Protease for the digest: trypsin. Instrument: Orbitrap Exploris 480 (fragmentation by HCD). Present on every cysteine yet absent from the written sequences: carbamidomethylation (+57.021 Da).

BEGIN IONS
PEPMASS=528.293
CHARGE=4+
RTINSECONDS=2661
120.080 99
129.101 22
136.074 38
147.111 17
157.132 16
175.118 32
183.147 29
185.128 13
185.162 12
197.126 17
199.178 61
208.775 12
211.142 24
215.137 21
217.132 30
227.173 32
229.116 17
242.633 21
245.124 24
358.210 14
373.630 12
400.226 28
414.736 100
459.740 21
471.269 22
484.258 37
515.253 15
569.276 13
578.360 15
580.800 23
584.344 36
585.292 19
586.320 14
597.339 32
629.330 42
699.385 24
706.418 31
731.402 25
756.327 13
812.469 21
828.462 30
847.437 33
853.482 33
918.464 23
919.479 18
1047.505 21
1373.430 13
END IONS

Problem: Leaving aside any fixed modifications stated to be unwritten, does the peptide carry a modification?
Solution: None to report.

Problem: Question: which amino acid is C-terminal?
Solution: Arginine, R.

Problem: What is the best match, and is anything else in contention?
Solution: LLTHLQFPLEASYLHATR - 0.99

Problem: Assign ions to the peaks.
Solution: 120.080 (F immonium), 199.178 (a2), 629.330 (y11^2), 136.074 (Y immonium), 484.258 (y4), 847.437 (y7), 853.482 (b7), 227.173 (b2), 597.339 (y5), 175.118 (y1), 706.418 (b6), 217.132 (FP-CO internal), 183.147 (PL-CO internal), 245.124 (FP internal), 211.142 (PL internal), 918.464 (y8), 580.800 (y10^2), 459.740 (y8^2), 215.137 (LT internal), 242.633 (y4^2), 1047.505 (y9), 197.126 (LT-H2O internal), 578.360 (b5), 515.253 (y9-H2O^2), 358.210 (FPL internal)

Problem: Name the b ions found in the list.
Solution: b2, b5, b6 and b7.

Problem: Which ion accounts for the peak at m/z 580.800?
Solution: That's y10^2 at m/z 580.800, in other words the last 10 residues (LEASYLHATR), charge 2+.

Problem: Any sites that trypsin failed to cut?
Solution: No, none.

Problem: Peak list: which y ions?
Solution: y1, y4, y5, y7, y8, y9, y10 and y11.